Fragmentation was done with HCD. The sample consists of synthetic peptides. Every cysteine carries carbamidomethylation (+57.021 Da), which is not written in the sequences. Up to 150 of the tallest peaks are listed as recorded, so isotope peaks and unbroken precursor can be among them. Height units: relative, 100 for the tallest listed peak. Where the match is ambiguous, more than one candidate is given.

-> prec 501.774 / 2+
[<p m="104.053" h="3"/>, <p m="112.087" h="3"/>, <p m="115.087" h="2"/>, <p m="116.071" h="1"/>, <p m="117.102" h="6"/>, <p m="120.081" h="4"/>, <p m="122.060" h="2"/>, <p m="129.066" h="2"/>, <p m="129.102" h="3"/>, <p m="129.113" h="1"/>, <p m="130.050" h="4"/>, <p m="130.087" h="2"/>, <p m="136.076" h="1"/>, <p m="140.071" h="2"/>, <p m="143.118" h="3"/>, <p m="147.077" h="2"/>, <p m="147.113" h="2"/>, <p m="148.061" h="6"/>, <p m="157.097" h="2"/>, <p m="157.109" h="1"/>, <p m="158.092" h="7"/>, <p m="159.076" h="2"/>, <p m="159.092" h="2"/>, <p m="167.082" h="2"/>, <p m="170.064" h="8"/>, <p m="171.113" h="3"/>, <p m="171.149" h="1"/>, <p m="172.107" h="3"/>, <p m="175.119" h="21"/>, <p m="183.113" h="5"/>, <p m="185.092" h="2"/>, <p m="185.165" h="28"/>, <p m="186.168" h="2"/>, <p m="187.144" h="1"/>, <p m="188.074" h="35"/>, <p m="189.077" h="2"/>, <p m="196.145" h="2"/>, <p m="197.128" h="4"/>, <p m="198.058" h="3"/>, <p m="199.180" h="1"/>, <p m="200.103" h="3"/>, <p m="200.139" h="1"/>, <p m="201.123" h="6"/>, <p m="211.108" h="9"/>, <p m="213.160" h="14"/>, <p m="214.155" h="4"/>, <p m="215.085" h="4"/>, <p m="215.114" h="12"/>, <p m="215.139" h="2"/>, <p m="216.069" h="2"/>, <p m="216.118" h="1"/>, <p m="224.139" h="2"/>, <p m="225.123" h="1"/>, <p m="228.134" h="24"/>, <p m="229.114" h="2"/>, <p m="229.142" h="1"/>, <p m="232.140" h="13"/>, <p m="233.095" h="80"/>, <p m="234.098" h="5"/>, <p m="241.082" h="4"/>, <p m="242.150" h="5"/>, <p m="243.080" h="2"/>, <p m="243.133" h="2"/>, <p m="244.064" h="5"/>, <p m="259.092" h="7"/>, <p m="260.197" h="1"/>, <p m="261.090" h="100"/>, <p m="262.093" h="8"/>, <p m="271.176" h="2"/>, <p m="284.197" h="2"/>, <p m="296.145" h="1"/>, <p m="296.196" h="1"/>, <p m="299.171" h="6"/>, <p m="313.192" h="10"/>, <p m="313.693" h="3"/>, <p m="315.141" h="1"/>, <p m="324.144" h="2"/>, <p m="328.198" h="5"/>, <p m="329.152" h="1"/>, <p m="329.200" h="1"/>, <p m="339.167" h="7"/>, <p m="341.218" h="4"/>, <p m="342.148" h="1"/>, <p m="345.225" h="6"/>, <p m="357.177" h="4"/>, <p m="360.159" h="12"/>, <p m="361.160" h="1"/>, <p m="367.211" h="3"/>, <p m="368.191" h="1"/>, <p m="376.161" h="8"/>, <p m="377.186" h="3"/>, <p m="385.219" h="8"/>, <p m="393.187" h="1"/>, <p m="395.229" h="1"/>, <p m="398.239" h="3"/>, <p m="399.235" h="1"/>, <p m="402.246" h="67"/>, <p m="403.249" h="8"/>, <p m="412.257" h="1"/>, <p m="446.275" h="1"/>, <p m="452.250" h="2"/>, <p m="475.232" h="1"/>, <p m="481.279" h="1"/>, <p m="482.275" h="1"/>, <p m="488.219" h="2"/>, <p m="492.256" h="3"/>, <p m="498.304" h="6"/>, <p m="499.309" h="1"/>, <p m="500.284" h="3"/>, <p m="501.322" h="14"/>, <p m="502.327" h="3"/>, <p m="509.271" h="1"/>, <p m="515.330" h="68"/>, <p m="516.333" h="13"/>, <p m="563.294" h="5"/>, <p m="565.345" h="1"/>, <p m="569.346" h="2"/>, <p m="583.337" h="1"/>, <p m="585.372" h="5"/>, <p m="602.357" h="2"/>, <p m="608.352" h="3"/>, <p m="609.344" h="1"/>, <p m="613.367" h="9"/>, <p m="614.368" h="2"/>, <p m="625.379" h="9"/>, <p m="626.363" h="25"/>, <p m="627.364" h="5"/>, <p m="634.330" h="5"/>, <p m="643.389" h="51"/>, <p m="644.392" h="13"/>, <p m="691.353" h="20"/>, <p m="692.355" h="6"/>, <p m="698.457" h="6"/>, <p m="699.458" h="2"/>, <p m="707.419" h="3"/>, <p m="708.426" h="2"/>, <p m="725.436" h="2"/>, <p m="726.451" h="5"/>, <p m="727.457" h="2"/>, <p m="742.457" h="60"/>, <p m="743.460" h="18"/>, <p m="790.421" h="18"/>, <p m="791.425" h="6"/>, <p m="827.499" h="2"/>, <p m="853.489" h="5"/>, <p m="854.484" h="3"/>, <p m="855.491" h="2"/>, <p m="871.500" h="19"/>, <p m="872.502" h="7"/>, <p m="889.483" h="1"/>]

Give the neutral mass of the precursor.
Neutral mass = 2 × (m/z − 1.00728) = 1001.533 Da.

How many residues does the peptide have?
Residues: 9.

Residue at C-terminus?
Arginine [R].

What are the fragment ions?
104.05 (imm M), 112.09 (imm R-NH3), 129.11 (imm R), 143.12 (LG-CO internal), 157.11 (y1-H2O), 158.09 (y1-NH3), 171.11 (LG internal), 175.12 (y1), 200.14 (VQ-CO internal), 214.16 (QL-CO internal), 215.11 (y2-NH3), 216.12 (y2-NH3 iso1), 228.13 (VQ internal), 232.14 (y2), 233.10 (a2), 234.10 (a2 iso1), 242.15 (QL internal), 243.08 (b2-H2O), 261.09 (b2), 262.09 (b2 iso1), 284.20 (LGL internal), 299.17 (QLG internal), 328.20 (y3-NH3), 329.20 (y3-NH3 iso1), 339.17 (EVQ-H2O internal), 341.22 (VQL internal), 342.15 (b3-H2O), 345.23 (y3), 357.18 (EVQ internal), 360.16 (b3), 361.16 (b3 iso1), 385.22 (y4-NH3), 398.24 (VQLG internal), 402.25 (y4), 403.25 (y4 iso1), 412.26 (QLGL internal), 488.22 (b4), 498.30 (y5-NH3), 499.31 (y5-NH3 iso1), 515.33 (y5), 516.33 (y5 iso1), 626.36 (y6-NH3), 627.36 (y6-NH3 iso1), 643.39 (y6), 644.39 (y6 iso1), 725.44 (y7-NH3), 742.46 (y7), 743.46 (y7 iso1), 853.49 (y8-H2O), 871.50 (y8), 872.50 (y8 iso1)

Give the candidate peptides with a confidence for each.
* MEVQLGLGR: very strong

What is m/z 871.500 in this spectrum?
The peak at m/z 871.500 comes from y8, that is, the last 8 residues (EVQLGLGR), charge 1+.